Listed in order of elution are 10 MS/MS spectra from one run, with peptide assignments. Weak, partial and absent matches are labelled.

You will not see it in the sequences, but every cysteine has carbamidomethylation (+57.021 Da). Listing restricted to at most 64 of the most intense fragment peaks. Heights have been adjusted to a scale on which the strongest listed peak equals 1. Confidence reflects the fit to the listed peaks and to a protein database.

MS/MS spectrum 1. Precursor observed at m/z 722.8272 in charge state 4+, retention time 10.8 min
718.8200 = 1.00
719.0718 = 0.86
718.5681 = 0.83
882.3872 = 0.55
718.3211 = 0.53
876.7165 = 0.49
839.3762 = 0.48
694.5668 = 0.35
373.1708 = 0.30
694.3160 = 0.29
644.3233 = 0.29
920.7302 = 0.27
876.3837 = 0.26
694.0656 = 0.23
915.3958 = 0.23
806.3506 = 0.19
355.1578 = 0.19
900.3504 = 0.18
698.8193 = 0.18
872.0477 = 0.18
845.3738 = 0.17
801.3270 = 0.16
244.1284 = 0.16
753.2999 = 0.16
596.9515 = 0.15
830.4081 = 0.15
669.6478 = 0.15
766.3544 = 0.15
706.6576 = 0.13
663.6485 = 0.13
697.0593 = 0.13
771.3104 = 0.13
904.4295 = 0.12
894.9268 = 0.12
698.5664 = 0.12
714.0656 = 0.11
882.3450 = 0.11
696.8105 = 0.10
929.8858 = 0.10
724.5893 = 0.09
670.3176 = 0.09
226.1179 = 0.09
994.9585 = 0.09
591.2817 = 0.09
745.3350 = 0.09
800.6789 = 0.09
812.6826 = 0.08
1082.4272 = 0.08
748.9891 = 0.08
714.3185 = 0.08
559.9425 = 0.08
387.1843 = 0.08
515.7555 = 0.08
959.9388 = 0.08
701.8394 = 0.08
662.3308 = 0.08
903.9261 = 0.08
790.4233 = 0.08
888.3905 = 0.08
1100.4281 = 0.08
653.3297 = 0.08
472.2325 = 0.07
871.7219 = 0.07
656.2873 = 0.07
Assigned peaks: no assignments
Interpretation: unidentified
Precursor neutral mass: 2887.280 Da

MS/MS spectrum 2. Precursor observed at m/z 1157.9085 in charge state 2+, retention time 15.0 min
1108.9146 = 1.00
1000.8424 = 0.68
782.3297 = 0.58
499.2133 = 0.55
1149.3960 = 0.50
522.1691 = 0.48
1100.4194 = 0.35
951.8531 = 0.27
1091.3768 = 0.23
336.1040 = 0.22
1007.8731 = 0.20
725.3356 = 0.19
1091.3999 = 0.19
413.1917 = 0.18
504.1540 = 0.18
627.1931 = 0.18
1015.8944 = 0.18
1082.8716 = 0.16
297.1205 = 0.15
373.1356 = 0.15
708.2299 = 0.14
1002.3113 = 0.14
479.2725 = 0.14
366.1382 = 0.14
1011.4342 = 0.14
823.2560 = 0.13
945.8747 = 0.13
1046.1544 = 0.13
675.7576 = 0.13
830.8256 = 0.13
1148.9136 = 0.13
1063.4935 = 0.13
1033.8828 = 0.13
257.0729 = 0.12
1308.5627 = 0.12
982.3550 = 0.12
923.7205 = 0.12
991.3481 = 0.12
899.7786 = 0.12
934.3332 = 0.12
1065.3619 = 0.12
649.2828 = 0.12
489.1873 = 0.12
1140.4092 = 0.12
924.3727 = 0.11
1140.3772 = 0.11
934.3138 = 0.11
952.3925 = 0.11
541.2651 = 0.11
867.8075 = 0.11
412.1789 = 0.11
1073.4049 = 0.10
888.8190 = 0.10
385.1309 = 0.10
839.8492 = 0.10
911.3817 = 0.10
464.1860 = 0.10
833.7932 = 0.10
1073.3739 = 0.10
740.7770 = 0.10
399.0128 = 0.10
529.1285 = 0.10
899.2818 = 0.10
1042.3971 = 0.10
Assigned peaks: 1108.9146 (precursor-H3PO4^2) | 1000.8424 (y19^2) | 782.3297 (b8) | 499.2133 (b5) | 1149.3960 (precursor-NH3^2) | 522.1691 (y5) | 951.8531 (y19-H3PO4^2) | 336.1040 (y3) | 1091.3999 (b21^2) | 504.1540 (y5-H2O) | 1015.8944 (y20-H3PO4^2) | 1082.8716 (b21-NH3^2) | 297.1205 (b3-H2O) | 373.1356 (GEGE internal) | 708.2299 (y7) | 823.2560 (y8) | 1148.9136 (precursor-H2O^2) | 1033.8828 (b20^2) | 649.2828 (b7-H2O) | 412.1789 (b4) | 888.8190 (b17-NH3^2) | 911.3817 (b9) | 1042.3971 (b21-H3PO4^2)
Interpretation: EGQPSPADEKGNDS[+79.9663]DGEGESDD
How sure: good
Could also be: EGQPS[+79.9663]PADEKGNDSDGEGESDD - speculative
Localization is not certain.
Molecular formula: C85H128N25O49P
Bond coverage: 11 of 21
Organism: Homo sapiens
Precursor neutral mass: 2313.802 Da
Residues the ladder does not order: E1-Q3, P6-D8, K10-S14, G16-E17, G18-E19

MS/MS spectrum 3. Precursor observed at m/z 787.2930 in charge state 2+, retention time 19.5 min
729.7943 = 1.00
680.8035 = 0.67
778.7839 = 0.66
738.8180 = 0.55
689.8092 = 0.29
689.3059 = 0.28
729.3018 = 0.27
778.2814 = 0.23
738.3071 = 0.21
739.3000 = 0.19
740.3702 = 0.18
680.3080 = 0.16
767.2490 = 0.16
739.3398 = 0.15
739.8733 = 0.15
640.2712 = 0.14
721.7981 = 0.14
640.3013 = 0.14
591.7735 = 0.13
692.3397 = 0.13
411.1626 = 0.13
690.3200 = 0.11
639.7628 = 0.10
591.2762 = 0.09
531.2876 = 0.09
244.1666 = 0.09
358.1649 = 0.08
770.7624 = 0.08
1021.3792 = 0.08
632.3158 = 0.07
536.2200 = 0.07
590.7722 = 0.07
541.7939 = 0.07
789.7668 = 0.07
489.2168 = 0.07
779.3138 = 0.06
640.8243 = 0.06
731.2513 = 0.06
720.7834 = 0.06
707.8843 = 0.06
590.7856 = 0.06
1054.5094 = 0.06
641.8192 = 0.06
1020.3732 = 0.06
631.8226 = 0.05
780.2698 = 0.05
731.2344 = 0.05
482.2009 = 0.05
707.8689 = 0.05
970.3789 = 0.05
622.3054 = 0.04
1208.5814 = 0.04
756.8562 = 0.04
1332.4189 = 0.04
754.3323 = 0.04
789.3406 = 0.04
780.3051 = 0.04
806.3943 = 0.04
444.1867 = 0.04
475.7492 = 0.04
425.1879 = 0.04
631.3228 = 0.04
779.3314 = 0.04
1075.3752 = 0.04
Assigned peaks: 778.7839 (precursor-NH3^2) | 778.2814 (precursor-H2O^2) | 738.3071 (precursor-H3PO4^2) | 692.3397 (y6) | 411.1626 (y3) | 639.7628 (y11^2) | 244.1666 (y2) | 489.2168 (b5-H3PO4) | 590.7856 (y11-H3PO4^2) | 482.2009 (y4) | 970.3789 (y8-NH3) | 1075.3752 (b9-NH3)
Interpretation: QS[+79.9663]PGHQS[+79.9663]PLAS[+79.9663]PK
How sure: tentative
Could also be: none found
Precursor neutral mass: 1572.571 Da

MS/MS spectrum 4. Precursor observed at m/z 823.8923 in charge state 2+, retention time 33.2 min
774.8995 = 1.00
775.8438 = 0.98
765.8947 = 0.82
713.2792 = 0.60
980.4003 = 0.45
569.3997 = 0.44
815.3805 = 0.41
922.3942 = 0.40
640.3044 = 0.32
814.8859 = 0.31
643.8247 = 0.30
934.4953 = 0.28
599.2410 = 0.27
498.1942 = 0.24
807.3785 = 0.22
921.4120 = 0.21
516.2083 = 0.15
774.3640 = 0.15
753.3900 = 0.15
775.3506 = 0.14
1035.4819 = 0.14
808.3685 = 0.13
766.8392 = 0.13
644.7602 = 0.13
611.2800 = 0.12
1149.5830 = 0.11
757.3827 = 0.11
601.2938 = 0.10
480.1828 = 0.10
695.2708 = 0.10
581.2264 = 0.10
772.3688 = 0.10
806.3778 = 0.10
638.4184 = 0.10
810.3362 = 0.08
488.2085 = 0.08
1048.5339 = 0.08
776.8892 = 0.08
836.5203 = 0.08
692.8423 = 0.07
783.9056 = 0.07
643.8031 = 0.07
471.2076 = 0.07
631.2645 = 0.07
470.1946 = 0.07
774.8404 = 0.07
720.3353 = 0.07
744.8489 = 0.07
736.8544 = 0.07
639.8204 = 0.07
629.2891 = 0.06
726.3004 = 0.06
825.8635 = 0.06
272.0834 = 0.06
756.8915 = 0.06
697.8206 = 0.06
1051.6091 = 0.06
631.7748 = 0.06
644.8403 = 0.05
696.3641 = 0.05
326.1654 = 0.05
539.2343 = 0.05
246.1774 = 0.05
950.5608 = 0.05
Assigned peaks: 774.8995 (precursor-H3PO4^2) | 713.2792 (b7) | 980.4003 (b10-H3PO4) | 569.3997 (y5) | 815.3805 (precursor-NH3^2) | 814.8859 (precursor-H2O^2) | 643.8247 (y11^2) | 934.4953 (y8) | 599.2410 (b6) | 498.1942 (b5) | 644.7602 (b12^2) | 1149.5830 (y10) | 480.1828 (b5-H2O) | 695.2708 (b7-H2O) | 581.2264 (b6-H2O) | 638.4184 (y6-H3PO4) | 810.3362 (b8) | 1048.5339 (y9) | 836.5203 (y8-H3PO4) | 470.1946 (a5) | 744.8489 (y13^2) | 1051.6091 (y10-H3PO4) | 539.2343 (b11-H3PO4^2) | 246.1774 (y2) | 950.5608 (y9-H3PO4)
Interpretation: TGSDHTNPTS[+79.9663]PLLVK
How sure: good
Could also be: none found
Molecular formula: C67H112N19O27P
Bond coverage: 9 of 14
Organism: Homo sapiens
Precursor neutral mass: 1645.770 Da
Residues the ladder does not order: T1-G2, S3-D4, T9-S10, P11-L12, V14-K15

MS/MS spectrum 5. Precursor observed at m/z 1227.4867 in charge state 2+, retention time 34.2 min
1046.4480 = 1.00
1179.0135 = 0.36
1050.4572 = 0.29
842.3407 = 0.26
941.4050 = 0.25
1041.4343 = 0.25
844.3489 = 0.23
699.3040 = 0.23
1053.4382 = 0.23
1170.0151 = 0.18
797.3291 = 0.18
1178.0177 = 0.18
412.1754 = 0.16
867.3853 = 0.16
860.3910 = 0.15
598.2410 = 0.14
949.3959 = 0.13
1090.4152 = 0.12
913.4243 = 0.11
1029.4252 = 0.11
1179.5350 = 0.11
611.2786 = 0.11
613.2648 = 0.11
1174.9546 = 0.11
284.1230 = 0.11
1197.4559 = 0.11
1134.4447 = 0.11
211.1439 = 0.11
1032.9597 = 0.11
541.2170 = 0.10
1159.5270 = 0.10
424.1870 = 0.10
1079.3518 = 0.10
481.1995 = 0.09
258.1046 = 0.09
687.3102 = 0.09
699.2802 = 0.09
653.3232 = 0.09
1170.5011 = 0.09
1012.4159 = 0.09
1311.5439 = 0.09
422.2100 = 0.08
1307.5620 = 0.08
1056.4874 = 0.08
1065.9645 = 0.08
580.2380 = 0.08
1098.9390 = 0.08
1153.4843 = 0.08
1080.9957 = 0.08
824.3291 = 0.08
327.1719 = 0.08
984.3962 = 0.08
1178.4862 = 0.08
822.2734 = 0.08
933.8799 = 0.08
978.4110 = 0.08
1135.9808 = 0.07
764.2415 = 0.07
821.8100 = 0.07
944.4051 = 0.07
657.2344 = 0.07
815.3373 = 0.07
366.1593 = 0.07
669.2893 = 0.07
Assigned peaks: 1046.4480 (y9) | 844.3489 (y7-H2O) | 699.3040 (y6) | 797.3291 (b9) | 412.1754 (PDAGA internal) | 598.2410 (b7) | 949.3959 (y8) | 1090.4152 (y20-NH3^2) | 1029.4252 (y9-NH3) | 613.2648 (PSYHQ internal) | 1174.9546 (b22^2) | 284.1230 (DAP internal) | 1197.4559 (b13-H3PO4) | 1134.4447 (y21^2) | 541.2170 (b6) | 1159.5270 (y10) | 1079.3518 (b11) | 258.1046 (b3) | 580.2380 (b7-H2O) | 1098.9390 (y20^2) | 984.3962 (y18-NH3^2) | 1178.4862 (precursor-H3PO4^2) | 669.2893 (b8)
Interpretation: ADAPDAGAQS[+79.9663]DSELPSYHQNDVS
How sure: fair
Could also be: ADAPDAGAQSDS[+79.9663]ELPSYHQNDVS - speculative
Localization is not certain.
Organism: Homo sapiens
Precursor neutral mass: 2452.959 Da

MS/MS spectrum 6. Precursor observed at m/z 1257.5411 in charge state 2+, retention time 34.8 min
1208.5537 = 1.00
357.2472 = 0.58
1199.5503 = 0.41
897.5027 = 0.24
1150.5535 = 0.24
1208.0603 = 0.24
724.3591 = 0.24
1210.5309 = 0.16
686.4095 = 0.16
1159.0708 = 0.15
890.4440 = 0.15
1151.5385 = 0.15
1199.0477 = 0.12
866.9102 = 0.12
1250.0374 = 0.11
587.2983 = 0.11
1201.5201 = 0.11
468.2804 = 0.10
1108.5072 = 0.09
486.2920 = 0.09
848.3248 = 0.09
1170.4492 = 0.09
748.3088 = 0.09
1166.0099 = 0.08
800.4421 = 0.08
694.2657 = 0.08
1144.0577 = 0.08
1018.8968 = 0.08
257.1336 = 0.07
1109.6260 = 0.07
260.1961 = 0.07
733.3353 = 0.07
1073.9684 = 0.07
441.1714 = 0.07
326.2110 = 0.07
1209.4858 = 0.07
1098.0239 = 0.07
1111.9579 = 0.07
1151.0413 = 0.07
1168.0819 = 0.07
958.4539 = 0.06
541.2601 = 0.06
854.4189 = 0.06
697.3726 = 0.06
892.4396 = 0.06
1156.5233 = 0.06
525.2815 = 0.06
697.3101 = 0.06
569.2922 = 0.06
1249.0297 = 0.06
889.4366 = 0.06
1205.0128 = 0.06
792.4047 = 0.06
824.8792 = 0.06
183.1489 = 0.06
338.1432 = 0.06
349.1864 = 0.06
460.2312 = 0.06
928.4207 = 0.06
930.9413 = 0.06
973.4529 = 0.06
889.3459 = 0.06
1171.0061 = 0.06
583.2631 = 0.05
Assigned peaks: 1208.5537 (precursor-H3PO4^2 iso1) | 357.2472 (y3) | 897.5027 (y8) | 1150.5535 (b10-H3PO4) | 1208.0603 (precursor-H3PO4^2) | 724.3591 (b6) | 686.4095 (y6) | 1151.5385 (y10) | 587.2983 (b5) | 468.2804 (y4-H2O) | 486.2920 (y4) | 848.3248 (b14-H2O^2) | 800.4421 (y7) | 260.1961 (y2) | 541.2601 (PNSLE internal) | 569.2922 (b5-H2O)
Interpretation: ISEKEHS[+79.9663]LEDNSS[+79.9663]PNSLEPLK via the M+1 peak
How sure: tentative
Could also be: ISEKEHS[+79.9663]LEDNS[+79.9663]SPNSLEPLK via the M+1 peak - speculative; ISEKEHS[+79.9663]LEDN[+0.9840]S[+79.9663]SPNSLEPLK - speculative; ISEKEHSLEDNS[+79.9663]S[+79.9663]PNSLEPLK via the M+1 peak - speculative
Organism: Homo sapiens
Precursor neutral mass: 2513.068 Da (M+1 peak)

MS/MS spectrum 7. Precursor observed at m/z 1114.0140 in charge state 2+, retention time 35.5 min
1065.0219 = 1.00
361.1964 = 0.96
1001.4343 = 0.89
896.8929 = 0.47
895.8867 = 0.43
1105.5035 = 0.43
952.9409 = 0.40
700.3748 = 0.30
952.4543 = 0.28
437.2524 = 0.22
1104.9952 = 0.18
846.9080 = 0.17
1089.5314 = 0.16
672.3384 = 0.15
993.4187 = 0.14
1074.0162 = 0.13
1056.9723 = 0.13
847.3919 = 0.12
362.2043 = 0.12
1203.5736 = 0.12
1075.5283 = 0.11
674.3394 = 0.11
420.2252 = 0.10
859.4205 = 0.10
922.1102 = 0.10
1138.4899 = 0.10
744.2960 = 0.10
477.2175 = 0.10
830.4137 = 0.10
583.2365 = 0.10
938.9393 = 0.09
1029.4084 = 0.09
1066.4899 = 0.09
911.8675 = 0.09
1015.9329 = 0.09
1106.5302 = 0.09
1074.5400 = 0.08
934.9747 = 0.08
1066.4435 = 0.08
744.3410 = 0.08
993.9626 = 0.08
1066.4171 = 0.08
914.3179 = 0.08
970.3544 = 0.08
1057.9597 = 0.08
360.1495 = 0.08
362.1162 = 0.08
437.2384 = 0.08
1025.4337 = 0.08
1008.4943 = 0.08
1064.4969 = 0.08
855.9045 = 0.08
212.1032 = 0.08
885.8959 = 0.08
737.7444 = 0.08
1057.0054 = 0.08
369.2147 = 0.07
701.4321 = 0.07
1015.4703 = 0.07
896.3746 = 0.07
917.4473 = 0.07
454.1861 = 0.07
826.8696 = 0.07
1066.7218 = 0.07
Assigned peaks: 1065.0219 (precursor-H3PO4^2) | 361.1964 (y2) | 1001.4343 (y18^2) | 895.8867 (y16^2) | 1105.5035 (precursor-NH3^2) | 700.3748 (b7-H3PO4) | 952.4543 (y18-H3PO4^2) | 437.2524 (b4) | 1104.9952 (precursor-H2O^2) | 846.9080 (y16-H3PO4^2) | 1089.5314 (y10) | 672.3384 (y5) | 1056.9723 (y19-NH3^2) | 1203.5736 (y11) | 420.2252 (b4-NH3) | 1138.4899 (b10) | 830.4137 (y7) | 212.1032 (PN internal) | 917.4473 (y8) | 826.8696 (b16^2)
Interpretation: PKPNPPS[+79.9663]PENTASSAPVDWR
How sure: firm
Could also be: none found
Molecular formula: C94H144N27O34P
Bond coverage: 9 of 19
Organism: Homo sapiens
Precursor neutral mass: 2226.013 Da
Residues the ladder does not order: P1-K2, P3-N4, P5-E9, T11-A12, S14-A15, V17-D18, W19-R20

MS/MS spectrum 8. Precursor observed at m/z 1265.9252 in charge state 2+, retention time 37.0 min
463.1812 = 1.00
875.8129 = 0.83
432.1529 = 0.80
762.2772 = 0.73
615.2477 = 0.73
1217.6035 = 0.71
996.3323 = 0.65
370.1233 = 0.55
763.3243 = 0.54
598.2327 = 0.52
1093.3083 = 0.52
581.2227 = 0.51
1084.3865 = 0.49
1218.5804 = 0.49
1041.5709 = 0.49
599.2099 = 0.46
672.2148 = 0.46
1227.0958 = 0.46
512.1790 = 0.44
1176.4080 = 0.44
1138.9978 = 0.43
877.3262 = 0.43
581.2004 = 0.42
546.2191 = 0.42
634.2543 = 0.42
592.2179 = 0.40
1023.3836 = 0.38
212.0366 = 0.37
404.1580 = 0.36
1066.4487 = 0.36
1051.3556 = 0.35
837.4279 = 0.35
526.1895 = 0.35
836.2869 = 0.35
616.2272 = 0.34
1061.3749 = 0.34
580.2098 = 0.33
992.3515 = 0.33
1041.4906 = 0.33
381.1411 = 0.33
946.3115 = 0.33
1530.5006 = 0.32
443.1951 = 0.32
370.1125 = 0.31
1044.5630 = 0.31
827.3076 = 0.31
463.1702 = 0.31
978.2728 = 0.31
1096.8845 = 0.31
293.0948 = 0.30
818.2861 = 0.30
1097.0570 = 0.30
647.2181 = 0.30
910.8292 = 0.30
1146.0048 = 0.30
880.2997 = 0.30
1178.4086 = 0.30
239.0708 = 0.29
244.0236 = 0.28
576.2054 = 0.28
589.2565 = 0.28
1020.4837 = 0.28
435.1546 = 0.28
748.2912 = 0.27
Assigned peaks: 463.1812 (PSYD internal) | 432.1529 (b4) | 762.2772 (b7-NH3) | 615.2477 (y5-H2O) | 598.2327 (b6-H2O) | 599.2099 (b6-NH3) | 512.1790 (b5-NH3) | 1176.4080 (y10-H3PO4) | 877.3262 (y7) | 592.2179 (PSYDE internal) | 1023.3836 (b9) | 404.1580 (a4) | 616.2272 (y5-NH3) | 1061.3749 (y9-H3PO4) | 992.3515 (y8) | 748.2912 (y6)
Interpretation: EGMNPSYDEYADS[+79.9663]DEDQHDAY
How sure: good
Could also be: none found
Molecular formula: C101H136N25O48PS
Bond coverage: 5 of 20
Organism: Homo sapiens
Precursor neutral mass: 2529.836 Da
Residues the ladder does not order: E1-N4, P5-E9, Y10-S13, D16-Y21

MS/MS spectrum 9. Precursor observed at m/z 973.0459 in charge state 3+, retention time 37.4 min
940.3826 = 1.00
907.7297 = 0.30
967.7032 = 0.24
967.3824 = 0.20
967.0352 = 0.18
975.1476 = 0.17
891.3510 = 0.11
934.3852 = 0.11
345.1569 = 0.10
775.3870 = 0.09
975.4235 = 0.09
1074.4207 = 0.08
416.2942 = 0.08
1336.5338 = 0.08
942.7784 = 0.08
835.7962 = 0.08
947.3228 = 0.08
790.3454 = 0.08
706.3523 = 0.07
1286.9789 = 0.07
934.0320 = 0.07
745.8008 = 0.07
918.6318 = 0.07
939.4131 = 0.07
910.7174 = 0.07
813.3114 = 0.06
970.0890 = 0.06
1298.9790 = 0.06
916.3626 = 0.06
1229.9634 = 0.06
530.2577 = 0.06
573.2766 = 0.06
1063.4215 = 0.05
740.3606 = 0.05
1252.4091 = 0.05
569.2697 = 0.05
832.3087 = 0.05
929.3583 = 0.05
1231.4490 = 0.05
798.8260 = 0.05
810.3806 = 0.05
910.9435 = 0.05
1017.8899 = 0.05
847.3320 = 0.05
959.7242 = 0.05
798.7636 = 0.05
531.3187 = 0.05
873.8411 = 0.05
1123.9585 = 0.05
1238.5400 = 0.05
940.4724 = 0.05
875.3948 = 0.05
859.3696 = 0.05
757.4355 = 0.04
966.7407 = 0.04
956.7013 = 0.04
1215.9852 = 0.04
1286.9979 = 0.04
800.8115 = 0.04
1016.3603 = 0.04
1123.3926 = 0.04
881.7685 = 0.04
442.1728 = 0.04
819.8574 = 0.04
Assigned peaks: 940.3826 (precursor-H3PO4^3) | 967.3824 (precursor-NH3^3) | 967.0352 (precursor-H2O^3) | 891.3510 (y21^3) | 345.1569 (b3) | 775.3870 (y6) | 1074.4207 (y17-H3PO4^2) | 416.2942 (y3) | 1336.5338 (y21^2) | 947.3228 (y14^2) | 706.3523 (b12^2) | 573.2766 (b5) | 531.3187 (y4) | 1123.9585 (y18-H3PO4^2) | 1286.9979 (y20^2) | 1123.3926 (y17^2) | 442.1728 (b4-H2O)
Interpretation: NMVDLVNTHHLHS[+79.9663]S[+79.9663]S[+79.9663]DDEDDRLK
How sure: tentative
Could also be: none found
Precursor neutral mass: 2916.116 Da

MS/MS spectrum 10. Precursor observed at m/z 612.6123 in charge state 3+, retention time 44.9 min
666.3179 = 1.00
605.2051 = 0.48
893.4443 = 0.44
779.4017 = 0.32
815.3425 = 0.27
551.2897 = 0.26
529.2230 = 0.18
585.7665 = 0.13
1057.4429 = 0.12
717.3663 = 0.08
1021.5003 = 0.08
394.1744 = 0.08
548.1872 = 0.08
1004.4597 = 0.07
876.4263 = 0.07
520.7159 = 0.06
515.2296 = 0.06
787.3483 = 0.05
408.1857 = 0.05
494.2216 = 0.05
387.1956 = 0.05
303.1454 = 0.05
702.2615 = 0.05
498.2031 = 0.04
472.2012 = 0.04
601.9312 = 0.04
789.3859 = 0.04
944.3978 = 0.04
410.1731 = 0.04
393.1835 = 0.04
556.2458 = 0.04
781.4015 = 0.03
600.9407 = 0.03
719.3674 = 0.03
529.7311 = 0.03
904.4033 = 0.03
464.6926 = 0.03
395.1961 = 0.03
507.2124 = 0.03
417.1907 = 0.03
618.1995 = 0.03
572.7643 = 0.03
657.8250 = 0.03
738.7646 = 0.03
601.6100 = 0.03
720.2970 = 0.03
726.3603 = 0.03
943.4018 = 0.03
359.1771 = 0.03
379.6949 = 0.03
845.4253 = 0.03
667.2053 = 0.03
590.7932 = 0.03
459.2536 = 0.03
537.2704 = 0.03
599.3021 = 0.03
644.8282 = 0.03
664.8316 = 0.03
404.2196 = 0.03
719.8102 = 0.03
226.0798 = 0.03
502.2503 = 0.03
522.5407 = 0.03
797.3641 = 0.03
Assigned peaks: 666.3179 (y5) | 605.2051 (b6) | 893.4443 (y7) | 779.4017 (y6) | 815.3425 (b8) | 551.2897 (y4) | 529.2230 (b10^2) | 585.7665 (b11^2) | 1057.4429 (b10) | 717.3663 (b8-H3PO4) | 1021.5003 (y8) | 548.1872 (b5) | 876.4263 (y7-NH3) | 520.7159 (b10-NH3^2) | 787.3483 (a8) | 387.1956 (y3-NH3) | 702.2615 (b7) | 472.2012 (b9^2) | 393.1835 (b4-H3PO4) | 943.4018 (b9) | 845.4253 (b9-H3PO4) | 644.8282 (y11^2) | 664.8316 (y12-NH3^2) | 404.2196 (y3) | 502.2503 (y8-H2O^2) | 797.3641 (y14-H2O^2)
Interpretation: SHS[+79.9663]VGGPLQNIDFTQR
How sure: tentative
Could also be: S[+79.9663]HSVGGPLQNIDFTQR - tentative
Localization is not certain.
Organism: Homo sapiens
Precursor neutral mass: 1834.815 Da

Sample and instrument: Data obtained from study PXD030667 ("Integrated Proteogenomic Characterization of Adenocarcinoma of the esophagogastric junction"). The sample was sourced from Homo sapiens. Proteogenomic study of adenocarcinoma of the esophagogastric junction (AEG), profiling the proteome and phosphoproteome of tumor tissues and paired normal adjacent tissues from 103 untreated patients. Tumor versus normal differences and proteomic subtypes of tumors were examined. Proteins were digested with trypsin. Source instrument: autoflex.